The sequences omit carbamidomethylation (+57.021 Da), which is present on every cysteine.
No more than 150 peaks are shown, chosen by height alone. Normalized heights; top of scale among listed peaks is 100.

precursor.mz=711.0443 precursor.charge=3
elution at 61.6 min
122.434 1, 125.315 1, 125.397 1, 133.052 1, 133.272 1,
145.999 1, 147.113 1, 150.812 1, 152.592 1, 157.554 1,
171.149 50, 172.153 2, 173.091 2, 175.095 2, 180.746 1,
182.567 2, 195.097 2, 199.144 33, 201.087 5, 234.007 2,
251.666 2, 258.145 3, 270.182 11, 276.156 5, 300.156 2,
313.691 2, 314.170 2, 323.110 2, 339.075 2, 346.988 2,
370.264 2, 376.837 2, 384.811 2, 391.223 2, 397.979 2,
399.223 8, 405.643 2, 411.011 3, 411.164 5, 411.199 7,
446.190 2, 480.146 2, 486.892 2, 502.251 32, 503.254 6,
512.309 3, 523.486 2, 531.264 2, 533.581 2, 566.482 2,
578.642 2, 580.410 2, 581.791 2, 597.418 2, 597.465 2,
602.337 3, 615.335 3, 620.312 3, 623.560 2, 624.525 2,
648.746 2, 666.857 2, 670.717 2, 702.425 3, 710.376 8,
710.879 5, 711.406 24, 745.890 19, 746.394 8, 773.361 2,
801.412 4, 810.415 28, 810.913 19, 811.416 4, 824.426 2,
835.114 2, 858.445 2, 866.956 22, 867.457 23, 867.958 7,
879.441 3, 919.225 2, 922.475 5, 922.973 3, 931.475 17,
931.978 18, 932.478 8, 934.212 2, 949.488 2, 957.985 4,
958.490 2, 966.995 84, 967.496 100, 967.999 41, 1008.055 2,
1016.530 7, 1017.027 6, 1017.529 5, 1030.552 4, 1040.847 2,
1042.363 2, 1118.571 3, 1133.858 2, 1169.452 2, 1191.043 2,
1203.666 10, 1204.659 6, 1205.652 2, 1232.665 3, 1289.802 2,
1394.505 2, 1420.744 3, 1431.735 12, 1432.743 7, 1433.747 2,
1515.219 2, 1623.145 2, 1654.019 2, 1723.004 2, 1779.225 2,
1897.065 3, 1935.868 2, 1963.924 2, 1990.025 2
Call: VVAEIEASEPVKYTIPEEK
Conf.: firm, 99%
Chemical formula: C96H155N21O33; Error: +0.7 ppm; Share of listed intensity explained: 75%; Backbone bonds with an ion: 13 of 18; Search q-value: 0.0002; Organism: Dehalococcoides mccartyi; Residues the ladder does not order: A7-S8, P10-K12, Y13-T14, P16-E17
Ion assignments: 147.113 (y1) | 171.149 (a2) | 172.153 (a2 iso1) | 173.091 (internal AE-28) | 199.144 (b2) | 201.087 (internal AE) | 258.145 (y2-18) | 270.182 (b3) | 276.156 (y2) | 300.156 (internal VAE) | 314.170 (internal AEI) | 399.223 (b4) | 502.251 (y4) | 503.254 (y4 iso1) | 512.309 (b5) | 602.337 (y10(2+)) | 615.335 (y5) | 666.857 (y11(2+)) | 745.890 (y13(2+)) | 746.394 (y13(2+) iso1) | 801.412 (y14-18(2+)) | 810.415 (y14(2+)) | 810.913 (y14(2+) iso1) | 811.416 (y14(2+) iso2) | 858.445 (y15-17(2+)) | 866.956 (y15(2+)) | 867.457 (y15(2+) iso1) | 867.958 (y15(2+) iso2) | 879.441 (y7) | 922.475 (y16-18(2+)) | 922.973 (y16-18(2+) iso1) | 931.475 (y16(2+)) | 931.978 (y16(2+) iso1) | 932.478 (y16(2+) iso2) | 957.985 (y17-18(2+)) | 958.490 (y17-18(2+) iso1) | 966.995 (y17(2+)) | 967.496 (y17(2+) iso1) | 967.999 (y17(2+) iso2) | 1016.530 (y18(2+)) | 1017.027 (y18(2+) iso1) | 1017.529 (y18(2+) iso2) | 1203.666 (y10) | 1204.659 (y10 iso1) | 1205.652 (y10 iso2)

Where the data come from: Source organism: Dehalococcoides mccartyi CBDB1. The sample: strain: CBDB1; material: cells; medium: carbonate-buffered synthetic medium with acetate, hydrogen and 1,2,3-trichlorobenzene. Digestion protease: trypsin.